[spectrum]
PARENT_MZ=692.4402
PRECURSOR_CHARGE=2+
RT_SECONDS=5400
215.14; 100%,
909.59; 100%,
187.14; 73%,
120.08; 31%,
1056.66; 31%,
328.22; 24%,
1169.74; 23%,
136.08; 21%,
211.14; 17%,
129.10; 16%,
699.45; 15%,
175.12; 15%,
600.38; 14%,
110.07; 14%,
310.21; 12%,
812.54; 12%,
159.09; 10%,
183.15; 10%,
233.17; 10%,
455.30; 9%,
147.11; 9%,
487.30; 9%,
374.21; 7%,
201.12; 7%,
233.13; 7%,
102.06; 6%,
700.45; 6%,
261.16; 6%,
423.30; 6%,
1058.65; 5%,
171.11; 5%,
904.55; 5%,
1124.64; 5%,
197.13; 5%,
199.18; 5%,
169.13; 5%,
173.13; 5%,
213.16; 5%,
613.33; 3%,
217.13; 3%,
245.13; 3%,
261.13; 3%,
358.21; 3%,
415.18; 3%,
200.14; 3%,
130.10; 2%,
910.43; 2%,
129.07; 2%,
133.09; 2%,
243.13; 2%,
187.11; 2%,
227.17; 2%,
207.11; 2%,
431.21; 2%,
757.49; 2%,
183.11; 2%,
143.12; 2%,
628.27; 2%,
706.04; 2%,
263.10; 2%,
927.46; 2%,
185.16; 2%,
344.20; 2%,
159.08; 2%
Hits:
- TIIFPLVILAQR | near certain
Error: +0.6 ppm; Backbone bonds with an ion: 9 of 11; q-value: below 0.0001; Observed mass: 1382.866 Da; Residues whose order the peaks leave open: T1-I2, A10-Q11
Annotated peaks: 120.08 imm F, 175.12 y1+, 183.15 internal-PL-CO, 185.16 internal-LV-CO, 187.14 a2+, 197.13 b2-H2O+, 199.18 internal-II-CO, 211.14 internal-PL, 213.16 internal-LV, 215.14 b2+, 217.13 internal-FP-CO, 227.17 internal-II, 233.17 internal-IF-CO, 245.13 internal-FP, 261.16 internal-IF, 310.21 b3-H2O+, 328.22 b3+, 358.21 internal-IFP, 374.21 y3+, 423.30 internal-PLVI, 455.30 y8++, 487.30 y4+, 600.38 y5+, 699.45 y6+, 812.54 y7+, 909.59 y8+, 1056.66 y9+, 1169.74 y10+

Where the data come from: The biological source of the sample is Drosophila melanogaster. The peptides result from digestion with trypsin. Setup: Q Exactive, HCD.